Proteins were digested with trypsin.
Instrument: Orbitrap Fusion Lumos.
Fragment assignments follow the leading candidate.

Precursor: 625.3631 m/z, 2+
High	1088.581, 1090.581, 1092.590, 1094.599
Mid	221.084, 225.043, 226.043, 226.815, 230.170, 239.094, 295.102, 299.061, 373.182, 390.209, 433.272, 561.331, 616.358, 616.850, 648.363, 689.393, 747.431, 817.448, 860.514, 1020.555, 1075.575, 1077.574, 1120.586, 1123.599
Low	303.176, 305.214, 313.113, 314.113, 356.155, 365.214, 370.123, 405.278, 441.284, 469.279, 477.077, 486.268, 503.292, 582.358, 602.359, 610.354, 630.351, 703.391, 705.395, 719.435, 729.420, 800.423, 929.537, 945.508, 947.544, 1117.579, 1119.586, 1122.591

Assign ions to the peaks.
m/z 303.176: y(2)
m/z 305.214: intact tag
m/z 373.182: y(3)-NH3
m/z 390.209: y(3)
m/z 405.278: a(1)
m/z 433.272: b(1)
m/z 486.268: y(4)-NH3
m/z 503.292: y(4)
m/z 561.331: b(2)
m/z 602.359: y(5)
m/z 616.358: prec-H2O^2
m/z 616.850: prec-NH3^2
m/z 630.351: b(3)-H2O
m/z 648.363: b(3)
m/z 689.393: y(6)
m/z 719.435: a(4)
m/z 729.420: b(4)-H2O
m/z 747.431: b(4)
m/z 800.423: y(7)-NH3
m/z 817.448: y(7)
m/z 860.514: b(5)
m/z 929.537: b(6)-H2O
m/z 947.544: b(6)

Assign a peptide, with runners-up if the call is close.
(+304.21)-QQSVISQR
Estimated confidence: confident, 99%